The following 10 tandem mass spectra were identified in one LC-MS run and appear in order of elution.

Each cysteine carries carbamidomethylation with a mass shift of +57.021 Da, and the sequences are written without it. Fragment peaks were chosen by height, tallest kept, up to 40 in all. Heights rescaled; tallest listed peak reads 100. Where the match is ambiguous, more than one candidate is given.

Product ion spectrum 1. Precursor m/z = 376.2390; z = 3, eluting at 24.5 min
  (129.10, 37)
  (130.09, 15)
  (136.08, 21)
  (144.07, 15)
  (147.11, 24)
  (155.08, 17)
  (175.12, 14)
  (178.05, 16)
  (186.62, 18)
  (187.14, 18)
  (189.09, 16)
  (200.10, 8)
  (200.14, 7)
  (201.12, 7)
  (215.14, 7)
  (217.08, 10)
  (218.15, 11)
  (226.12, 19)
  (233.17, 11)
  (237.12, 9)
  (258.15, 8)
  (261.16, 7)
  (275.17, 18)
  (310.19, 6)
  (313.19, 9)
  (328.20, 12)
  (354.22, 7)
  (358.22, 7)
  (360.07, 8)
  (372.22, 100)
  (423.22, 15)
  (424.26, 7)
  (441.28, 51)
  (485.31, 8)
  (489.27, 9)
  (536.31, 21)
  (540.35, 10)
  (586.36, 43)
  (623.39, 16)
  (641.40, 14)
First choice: KAQLVTLPGAK with an M+1 precursor - 99%
Peak labels: 147.11 [y1], 218.15 [y2], 275.17 [y3], 372.22 [y4], 186.62 [y4++], 485.31 [y5], 586.36 [y6], 200.14 [b2], 328.20 [b3], 441.28 [b4], 540.35 [b5], 641.40 [b6], 129.10 [y1-H2O], 130.09 [y1-NH3], 201.12 [y2-NH3], 258.15 [y3-NH3], 354.22 [y4-H2O], 310.19 [b3-H2O], 424.26 [b4-NH3], 623.39 [b6-H2O], 155.08 [int(PG)], 187.14 [int(TL-CO)], 200.10 [int(AQ)], 215.14 [int(TL)], 226.12 [int(PGA)], 313.19 [int(AQL)]

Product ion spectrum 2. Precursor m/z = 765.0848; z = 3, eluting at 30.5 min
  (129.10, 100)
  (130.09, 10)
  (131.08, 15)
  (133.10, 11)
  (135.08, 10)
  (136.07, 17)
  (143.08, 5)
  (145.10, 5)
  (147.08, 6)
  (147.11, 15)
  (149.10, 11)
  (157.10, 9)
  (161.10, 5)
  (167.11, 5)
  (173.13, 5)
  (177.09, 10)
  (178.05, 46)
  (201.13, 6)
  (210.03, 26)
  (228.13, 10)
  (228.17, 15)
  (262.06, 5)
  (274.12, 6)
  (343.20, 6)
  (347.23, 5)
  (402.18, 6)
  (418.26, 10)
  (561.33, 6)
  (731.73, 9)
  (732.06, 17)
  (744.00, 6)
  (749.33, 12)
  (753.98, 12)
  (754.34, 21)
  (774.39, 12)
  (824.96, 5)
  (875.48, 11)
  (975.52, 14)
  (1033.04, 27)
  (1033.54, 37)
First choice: VKDAETFQRPIYAGNAIATVK with an M+1 precursor - 90%
Peak labels: 147.11 [y1], 347.23 [y3], 418.26 [y4], 824.96 [y15++], 875.48 [y16++], 975.52 [y18++], 1033.04 [y19++], 731.73 [y20+++], 228.17 [b2], 343.20 [b3], 129.10 [y1-H2O], 130.09 [y1-NH3], 201.13 [y4-NH3++], 136.07 [imm. Y], 732.06 [y20+++ isotope], 1033.54 [y19++ isotope]

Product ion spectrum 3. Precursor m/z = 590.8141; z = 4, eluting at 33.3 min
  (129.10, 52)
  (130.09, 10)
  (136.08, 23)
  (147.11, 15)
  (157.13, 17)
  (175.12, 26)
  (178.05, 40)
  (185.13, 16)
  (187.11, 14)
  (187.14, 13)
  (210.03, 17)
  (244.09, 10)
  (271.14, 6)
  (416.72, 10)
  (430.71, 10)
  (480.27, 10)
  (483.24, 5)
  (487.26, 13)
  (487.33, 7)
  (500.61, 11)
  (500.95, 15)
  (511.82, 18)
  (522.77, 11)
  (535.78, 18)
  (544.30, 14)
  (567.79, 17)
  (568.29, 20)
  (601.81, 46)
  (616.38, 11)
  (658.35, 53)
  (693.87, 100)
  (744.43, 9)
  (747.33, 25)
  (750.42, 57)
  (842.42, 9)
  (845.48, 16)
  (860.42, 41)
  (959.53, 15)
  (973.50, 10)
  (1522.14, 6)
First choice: MKQEETIIALDQNTQEALKR with an M+1 precursor - 98%
Peak labels: 175.12 [y1], 616.38 [y5], 744.43 [y6], 845.48 [y7], 959.53 [y8], 480.27 [y8++], 544.30 [y9++], 601.81 [y10++], 658.35 [y11++], 693.87 [y12++], 750.42 [y13++], 500.61 [y13+++], 747.33 [b6], 860.42 [b7], 430.71 [b7++], 973.50 [b8], 487.26 [b8++], 522.77 [b9++], 535.78 [y9-NH3++], 842.42 [b7-H2O], 157.13 [int(IA-CO)], 185.13 [int(IA)], 244.09 [int(DQ)], 500.95 [y13+++ isotope]

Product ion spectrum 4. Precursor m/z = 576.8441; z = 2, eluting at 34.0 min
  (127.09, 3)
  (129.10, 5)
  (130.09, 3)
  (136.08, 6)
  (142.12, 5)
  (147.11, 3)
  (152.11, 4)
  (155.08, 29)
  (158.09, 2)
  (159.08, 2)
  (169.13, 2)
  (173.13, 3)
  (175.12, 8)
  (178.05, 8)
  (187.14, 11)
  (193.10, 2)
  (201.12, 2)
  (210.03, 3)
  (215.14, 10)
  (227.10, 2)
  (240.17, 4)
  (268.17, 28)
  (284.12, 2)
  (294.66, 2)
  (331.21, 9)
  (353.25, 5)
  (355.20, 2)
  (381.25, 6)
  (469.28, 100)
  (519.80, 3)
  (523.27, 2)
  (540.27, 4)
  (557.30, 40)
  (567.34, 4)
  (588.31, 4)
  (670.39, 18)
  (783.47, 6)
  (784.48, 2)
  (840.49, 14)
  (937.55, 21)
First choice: LTPGILPEGVR with an M+1 precursor - 99%
Peak labels: 175.12 [y1], 331.21 [y3], 557.30 [y5], 670.39 [y6], 783.47 [y7], 840.49 [y8], 937.55 [y9], 469.28 [y9++], 519.80 [y10++], 215.14 [b2], 158.09 [y1-NH3], 540.27 [y5-NH3], 187.14 [a2], 567.34 [p-H2O++], 127.09 [int(PG-CO)], 155.08 [int(PG)], 227.10 [int(PE)], 268.17 [int(PGI)], 284.12 [int(PEG)], 381.25 [int(PGIL)]

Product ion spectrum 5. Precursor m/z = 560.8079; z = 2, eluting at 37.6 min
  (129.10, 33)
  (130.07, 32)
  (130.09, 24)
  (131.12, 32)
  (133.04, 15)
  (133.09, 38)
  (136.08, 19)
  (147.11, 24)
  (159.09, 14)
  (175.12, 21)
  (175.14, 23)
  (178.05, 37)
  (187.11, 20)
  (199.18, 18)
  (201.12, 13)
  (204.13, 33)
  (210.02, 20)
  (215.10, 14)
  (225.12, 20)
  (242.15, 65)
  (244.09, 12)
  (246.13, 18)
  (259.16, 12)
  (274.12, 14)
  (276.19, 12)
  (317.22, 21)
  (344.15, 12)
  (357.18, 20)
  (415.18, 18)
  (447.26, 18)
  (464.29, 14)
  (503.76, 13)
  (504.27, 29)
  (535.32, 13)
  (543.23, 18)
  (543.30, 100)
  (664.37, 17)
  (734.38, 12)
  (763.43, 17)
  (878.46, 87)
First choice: IQDVEAFLGK with an M+1 precursor - 99%
Peak labels: 147.11 [y1], 204.13 [y2], 317.22 [y3], 464.29 [y4], 535.32 [y5], 664.37 [y6], 763.43 [y7], 878.46 [y8], 503.76 [y9++], 242.15 [b2], 357.18 [b3], 129.10 [y1-H2O], 130.09 [y1-NH3], 187.11 [y2-NH3], 447.26 [y4-NH3], 225.12 [b2-NH3], 215.10 [int(DV)], 244.09 [int(QD)], 344.15 [int(DVE)], 415.18 [int(DVEA)]

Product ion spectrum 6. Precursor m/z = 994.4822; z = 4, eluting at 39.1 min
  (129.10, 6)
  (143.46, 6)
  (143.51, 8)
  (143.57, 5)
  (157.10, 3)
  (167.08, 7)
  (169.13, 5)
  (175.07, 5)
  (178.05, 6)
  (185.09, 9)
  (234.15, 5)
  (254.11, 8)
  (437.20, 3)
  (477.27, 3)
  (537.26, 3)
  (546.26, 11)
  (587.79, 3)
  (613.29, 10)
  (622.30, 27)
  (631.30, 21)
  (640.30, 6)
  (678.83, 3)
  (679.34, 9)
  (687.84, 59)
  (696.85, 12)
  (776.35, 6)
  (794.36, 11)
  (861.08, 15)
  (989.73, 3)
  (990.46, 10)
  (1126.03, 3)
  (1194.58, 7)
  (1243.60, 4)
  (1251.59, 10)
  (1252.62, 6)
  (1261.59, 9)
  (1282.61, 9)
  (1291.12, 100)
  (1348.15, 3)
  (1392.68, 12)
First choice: SSTDKSTSPVTTSIPSFTSSSTSTSLFGPTTTTTDKDSK with an M+2 precursor - 90%
Peak labels: 234.15 [y2], 477.27 [y4], 1194.58 [y11], 1251.59 [y12], 1291.12 [y25++], 861.08 [y25+++], 175.07 [b2], 794.36 [b8], 990.46 [b10], 546.26 [b11++], 640.30 [b13++], 1392.68 [b14], 696.85 [b14++], 129.10 [y1-H2O], 1282.61 [y25-NH3++], 776.35 [b8-H2O], 437.20 [b9-H2O++], 537.26 [b11-H2O++], 587.79 [b12-H2O++], 1261.59 [b13-H2O], 631.30 [b13-H2O++], 687.84 [b14-H2O++], 989.73 [p-NH3++++], 157.10 [int(SP-CO)], 167.08 [int(SP-H2O)], 185.09 [int(SP)]

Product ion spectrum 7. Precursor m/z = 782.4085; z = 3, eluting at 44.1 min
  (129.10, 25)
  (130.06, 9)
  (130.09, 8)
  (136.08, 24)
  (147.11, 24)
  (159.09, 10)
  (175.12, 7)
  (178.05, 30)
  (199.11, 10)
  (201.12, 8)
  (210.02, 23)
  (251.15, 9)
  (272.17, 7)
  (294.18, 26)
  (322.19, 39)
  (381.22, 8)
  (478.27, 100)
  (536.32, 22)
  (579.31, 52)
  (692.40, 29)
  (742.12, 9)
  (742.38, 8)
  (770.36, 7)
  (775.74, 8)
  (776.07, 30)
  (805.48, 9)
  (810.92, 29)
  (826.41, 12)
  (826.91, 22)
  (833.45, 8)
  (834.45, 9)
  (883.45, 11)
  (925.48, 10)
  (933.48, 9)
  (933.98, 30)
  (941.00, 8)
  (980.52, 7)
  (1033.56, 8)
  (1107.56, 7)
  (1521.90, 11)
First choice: AIHLTPEAFSDQNNLLTPSFK with an M+2 precursor - 99%
Peak labels: 147.11 [y1], 294.18 [y2], 381.22 [y3], 478.27 [y4], 579.31 [y5], 692.40 [y6], 805.48 [y7], 1033.56 [y9], 322.19 [b3], 536.32 [b5], 833.45 [b8], 980.52 [b9], 826.41 [b15++], 933.48 [b17++], 129.10 [y1-H2O], 130.09 [y1-NH3], 775.74 [p-H2O+++], 776.07 [p-NH3+++], 199.11 [int(TP)], 251.15 [int(IH)], 826.91 [b15++ isotope], 834.45 [b8 isotope], 933.98 [b17++ isotope]

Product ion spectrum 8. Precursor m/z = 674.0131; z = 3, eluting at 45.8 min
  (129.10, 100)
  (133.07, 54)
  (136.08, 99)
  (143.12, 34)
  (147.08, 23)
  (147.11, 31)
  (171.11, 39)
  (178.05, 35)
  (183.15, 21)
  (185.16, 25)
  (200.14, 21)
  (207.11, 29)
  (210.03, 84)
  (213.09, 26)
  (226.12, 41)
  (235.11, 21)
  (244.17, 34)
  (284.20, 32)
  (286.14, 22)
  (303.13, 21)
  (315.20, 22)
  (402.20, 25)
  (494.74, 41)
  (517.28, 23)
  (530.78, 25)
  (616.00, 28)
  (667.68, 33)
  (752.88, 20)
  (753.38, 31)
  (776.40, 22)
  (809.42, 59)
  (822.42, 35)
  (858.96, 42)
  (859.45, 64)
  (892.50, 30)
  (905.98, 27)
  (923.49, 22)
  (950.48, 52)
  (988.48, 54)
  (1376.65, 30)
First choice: SSQVIKPQYPDFTSFFK with an M+1 precursor - 90%
Peak labels: 147.11 [y1], 776.40 [y6], 988.48 [y8], 494.74 [y8++], 1376.65 [y11], 752.88 [y12++], 809.42 [y13++], 858.96 [y14++], 303.13 [b3], 402.20 [b4], 129.10 [y1-H2O], 147.08 [a2], 667.68 [p-H2O+++], 517.28 [int(KPQY)], 136.08 [imm. Y], 753.38 [y12++ isotope], 859.45 [y14++ isotope]

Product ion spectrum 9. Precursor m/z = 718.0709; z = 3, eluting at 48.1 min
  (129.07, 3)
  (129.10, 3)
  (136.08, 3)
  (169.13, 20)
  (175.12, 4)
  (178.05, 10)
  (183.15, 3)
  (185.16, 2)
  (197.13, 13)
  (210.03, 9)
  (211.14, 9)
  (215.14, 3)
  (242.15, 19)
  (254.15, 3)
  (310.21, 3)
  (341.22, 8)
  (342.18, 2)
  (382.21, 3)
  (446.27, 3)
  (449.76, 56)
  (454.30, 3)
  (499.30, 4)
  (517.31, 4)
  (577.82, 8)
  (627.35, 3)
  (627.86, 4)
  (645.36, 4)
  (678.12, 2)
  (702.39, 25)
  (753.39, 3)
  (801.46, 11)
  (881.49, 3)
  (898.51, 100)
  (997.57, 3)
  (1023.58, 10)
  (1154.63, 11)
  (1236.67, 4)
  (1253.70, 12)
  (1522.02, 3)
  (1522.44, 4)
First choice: GALVLNTGSPLMVPVGQATLGR with an M+1 precursor - 99%
Peak labels: 175.12 [y1], 446.27 [y4], 517.31 [y5], 645.36 [y6], 702.39 [y7], 801.46 [y8], 898.51 [y9], 449.76 [y9++], 997.57 [y10], 499.30 [y10++], 129.07 [b2], 242.15 [b3], 341.22 [b4], 454.30 [b5], 1023.58 [b11], 1154.63 [b12], 1253.70 [b13], 627.35 [y6-H2O], 881.49 [y9-NH3], 1236.67 [b13-NH3], 169.13 [int(VP-CO)], 183.15 [int(PL-CO)], 197.13 [int(VP)], 211.14 [int(PL)], 215.14 [int(TL)], 254.15 [int(PVG)], 342.18 [int(PLM)], 382.21 [int(PVGQ)]

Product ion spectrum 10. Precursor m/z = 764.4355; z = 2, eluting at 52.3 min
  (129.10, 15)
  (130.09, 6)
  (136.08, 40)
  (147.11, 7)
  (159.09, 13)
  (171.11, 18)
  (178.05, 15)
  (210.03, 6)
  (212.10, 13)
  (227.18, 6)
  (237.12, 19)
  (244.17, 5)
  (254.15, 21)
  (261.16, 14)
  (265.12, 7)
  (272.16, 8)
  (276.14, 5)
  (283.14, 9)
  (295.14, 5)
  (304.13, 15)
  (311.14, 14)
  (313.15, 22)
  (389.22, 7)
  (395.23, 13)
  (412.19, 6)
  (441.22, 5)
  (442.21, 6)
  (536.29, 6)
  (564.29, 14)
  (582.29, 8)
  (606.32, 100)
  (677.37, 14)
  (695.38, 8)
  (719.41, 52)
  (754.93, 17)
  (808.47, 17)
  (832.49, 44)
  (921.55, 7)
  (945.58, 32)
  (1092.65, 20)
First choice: IGTYFLILPNTFK with an M+1 precursor - 99%
Peak labels: 147.11 [y1], 395.23 [y3], 606.32 [y5], 719.41 [y6], 832.49 [y7], 945.58 [y8], 1092.65 [y9], 171.11 [b2], 272.16 [b3], 582.29 [b5], 695.38 [b6], 808.47 [b7], 921.55 [b8], 129.10 [y1-H2O], 130.09 [y1-NH3], 254.15 [b3-H2O], 564.29 [b5-H2O], 677.37 [b6-H2O], 244.17 [a3], 754.93 [p-H2O++], 212.10 [int(PN)], 227.18 [int(LI)], 237.12 [int(TY-CO)], 261.16 [int(FL)], 265.12 [int(TY)], 283.14 [int(YF-CO)], 295.14 [int(PNT-H2O)], 311.14 [int(YF)], 313.15 [int(PNT)], 412.19 [int(TYF)], 136.08 [imm. Y]

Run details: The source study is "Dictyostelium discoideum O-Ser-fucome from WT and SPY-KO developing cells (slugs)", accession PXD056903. Origin (species): Dictyostelium discoideum. Sample details: strain: AX3; genotype: wild type; treatment: immunoprecipitation with anti-O-Ser-fucose antibody; extract: anti-FOS immunoprecipitate. Digest: trypsin. Instrument: Q Exactive Plus; fragmentation: HCD.